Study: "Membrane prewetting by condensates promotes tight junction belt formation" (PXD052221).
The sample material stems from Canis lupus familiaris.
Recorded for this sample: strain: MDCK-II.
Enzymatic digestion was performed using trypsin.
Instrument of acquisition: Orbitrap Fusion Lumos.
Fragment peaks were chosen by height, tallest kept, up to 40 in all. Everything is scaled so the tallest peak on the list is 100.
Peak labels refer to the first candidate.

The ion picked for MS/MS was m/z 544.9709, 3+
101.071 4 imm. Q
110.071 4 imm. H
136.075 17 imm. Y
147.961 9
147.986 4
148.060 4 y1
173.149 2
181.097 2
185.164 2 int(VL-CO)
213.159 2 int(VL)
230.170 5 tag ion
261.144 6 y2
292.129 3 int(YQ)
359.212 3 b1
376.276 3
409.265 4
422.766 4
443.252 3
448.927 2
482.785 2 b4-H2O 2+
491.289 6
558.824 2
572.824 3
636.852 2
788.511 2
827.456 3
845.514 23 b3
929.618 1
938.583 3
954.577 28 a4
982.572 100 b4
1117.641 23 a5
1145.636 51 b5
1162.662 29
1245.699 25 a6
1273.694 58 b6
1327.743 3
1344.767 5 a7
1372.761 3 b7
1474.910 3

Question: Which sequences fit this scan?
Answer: (+229.16)-EK(+229.16)EHYQVLE
Est. probability: 99%